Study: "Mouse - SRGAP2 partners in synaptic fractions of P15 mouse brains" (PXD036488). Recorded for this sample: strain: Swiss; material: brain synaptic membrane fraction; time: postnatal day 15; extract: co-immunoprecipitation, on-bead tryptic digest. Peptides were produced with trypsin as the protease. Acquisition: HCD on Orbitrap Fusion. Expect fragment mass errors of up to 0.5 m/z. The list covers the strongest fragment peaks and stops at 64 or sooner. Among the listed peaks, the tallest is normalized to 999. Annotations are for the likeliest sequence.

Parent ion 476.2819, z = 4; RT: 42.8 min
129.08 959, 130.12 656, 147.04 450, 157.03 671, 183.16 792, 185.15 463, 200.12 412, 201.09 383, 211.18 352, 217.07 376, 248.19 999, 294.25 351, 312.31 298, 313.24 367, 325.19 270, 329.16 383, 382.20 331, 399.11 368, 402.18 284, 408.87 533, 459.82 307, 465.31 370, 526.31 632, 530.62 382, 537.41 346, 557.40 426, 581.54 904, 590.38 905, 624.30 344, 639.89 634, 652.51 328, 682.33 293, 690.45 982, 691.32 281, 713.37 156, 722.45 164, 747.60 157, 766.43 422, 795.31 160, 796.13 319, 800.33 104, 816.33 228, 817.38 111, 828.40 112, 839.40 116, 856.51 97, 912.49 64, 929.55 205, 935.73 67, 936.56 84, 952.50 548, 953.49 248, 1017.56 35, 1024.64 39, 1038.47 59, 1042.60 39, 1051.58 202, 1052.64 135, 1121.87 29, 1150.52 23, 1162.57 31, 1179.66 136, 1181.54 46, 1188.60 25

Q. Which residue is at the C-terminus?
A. Lysine, K.

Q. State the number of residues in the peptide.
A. Residues: 16.

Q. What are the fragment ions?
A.
690.45,y11(2+)
129.08,y1-H2O
590.38,y9(2+)
639.89,y10(2+)
526.31,y8(2+)
952.50,y7
185.15,b2
147.04,y1
766.43,y6
530.62,y13(3+)
313.24,b3
624.30,b6
652.51,y5
953.49,y7 M+1
1051.58,y8
795.31,y13(2+)
1179.66,y9
1052.64,y8 M+1
1162.57,y9-NH3

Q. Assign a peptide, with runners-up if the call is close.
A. LAQPITVQVWNHRVLK, 99%

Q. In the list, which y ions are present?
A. y1, y5, y6, y7, y8, y9, y10, y11 and y13.

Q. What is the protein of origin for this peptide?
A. Calpain-5 (Capn5, O08688), residues 573 to 588.

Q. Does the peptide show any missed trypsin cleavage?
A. 1, C-terminal to R13.